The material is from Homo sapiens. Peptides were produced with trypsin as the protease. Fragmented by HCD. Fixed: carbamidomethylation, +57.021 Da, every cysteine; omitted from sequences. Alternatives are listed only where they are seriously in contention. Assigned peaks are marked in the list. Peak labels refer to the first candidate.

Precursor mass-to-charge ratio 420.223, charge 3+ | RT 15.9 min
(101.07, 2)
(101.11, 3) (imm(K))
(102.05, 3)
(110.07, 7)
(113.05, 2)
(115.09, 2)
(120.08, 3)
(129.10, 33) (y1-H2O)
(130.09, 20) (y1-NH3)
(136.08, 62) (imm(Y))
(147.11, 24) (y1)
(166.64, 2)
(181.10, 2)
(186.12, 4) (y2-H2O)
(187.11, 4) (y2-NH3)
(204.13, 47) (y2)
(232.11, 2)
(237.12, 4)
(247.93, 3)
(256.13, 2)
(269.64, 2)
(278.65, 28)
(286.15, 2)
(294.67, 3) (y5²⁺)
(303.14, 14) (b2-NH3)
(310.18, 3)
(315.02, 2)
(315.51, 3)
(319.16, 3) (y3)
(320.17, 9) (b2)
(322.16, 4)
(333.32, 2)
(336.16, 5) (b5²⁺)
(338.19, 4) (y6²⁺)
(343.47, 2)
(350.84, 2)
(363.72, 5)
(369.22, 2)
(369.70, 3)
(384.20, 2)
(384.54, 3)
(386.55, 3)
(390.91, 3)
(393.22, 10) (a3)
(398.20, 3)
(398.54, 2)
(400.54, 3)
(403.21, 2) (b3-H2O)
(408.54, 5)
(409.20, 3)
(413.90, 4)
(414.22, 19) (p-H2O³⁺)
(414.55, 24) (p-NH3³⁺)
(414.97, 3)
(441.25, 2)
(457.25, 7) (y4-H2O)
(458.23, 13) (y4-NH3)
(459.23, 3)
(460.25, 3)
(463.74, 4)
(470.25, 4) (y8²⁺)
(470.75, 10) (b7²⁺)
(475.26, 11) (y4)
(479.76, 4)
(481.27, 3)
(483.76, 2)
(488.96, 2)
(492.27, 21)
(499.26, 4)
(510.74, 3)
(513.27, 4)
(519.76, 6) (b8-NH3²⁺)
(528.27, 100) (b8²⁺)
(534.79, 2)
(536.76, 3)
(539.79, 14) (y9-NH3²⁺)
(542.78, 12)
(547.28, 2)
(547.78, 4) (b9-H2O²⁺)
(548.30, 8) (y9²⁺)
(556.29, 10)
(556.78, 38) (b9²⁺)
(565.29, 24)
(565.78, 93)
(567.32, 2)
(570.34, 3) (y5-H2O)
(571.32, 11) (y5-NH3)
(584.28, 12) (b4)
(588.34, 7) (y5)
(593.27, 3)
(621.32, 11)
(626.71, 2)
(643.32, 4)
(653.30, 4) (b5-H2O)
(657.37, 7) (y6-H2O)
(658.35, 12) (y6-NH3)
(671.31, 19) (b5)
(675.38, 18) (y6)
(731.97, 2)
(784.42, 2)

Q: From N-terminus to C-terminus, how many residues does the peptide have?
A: 10 residues.

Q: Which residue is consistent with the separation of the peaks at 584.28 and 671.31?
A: The difference is 87.03, which corresponds to serine (S), residue mass 87.03.

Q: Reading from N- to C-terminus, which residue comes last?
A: K (lysine).

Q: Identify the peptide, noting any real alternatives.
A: YRTYSIRDGK
Reliability: 0.99

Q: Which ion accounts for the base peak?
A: m/z 528.27: b8²⁺, the first 8 residues (YRTYSIRD), charge 2+.

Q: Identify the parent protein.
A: Interferon-induced protein 44 (IFI44, Q8TCB0), residues 231 to 240.

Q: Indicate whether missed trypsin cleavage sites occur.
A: 2, on the C-terminal side of R2 and R7.

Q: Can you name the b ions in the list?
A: b2, b4, b5, b7, b8 and b9.